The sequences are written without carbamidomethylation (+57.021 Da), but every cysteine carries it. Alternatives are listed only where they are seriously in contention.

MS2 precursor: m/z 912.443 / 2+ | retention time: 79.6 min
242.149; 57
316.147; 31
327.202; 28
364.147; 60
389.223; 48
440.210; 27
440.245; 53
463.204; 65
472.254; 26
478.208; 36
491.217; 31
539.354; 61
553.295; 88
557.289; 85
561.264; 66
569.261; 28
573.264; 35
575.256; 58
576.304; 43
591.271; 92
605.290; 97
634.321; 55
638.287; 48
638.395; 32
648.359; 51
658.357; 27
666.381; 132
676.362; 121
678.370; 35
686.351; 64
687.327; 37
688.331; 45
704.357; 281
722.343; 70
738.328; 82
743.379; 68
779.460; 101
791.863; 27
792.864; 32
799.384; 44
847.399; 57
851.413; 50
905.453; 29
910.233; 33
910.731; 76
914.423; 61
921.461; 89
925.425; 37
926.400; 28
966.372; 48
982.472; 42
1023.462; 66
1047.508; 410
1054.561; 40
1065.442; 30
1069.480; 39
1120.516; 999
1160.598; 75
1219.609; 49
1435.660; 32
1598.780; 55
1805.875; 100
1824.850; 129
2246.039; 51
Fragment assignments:
463.204: y3 +QCR
591.271: y5 +GA
738.328: y6 +F
851.413: y7 +I
1023.462: y9 +GD
1120.516: y10 +P
1435.660: y13 +TDV
791.863: y14(2+) +F
242.149: b2 +LQ
389.223: b3 +F
605.290: b5 +TD
704.357: b6 +V
472.254: b4-18
686.351: b6-18
687.327: b6-17
676.362: a6
316.147: internal TDV
364.147: internal FTD
Possible peptides:
  LQFTDVPGDIFGAQCR (0.99)
Intensity explained: 44%
Precursor neutral mass: 1822.871 Da
Stretches of unproven order: L1-Q2, T4-D5, G8-D9, G12-A13, Q14-R16

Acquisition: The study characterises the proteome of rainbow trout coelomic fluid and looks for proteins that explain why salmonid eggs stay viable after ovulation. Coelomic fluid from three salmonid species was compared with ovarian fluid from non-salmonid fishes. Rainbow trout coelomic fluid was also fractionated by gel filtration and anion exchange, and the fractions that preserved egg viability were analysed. The protease here was trypsin. Spectra from timsTOF Pro.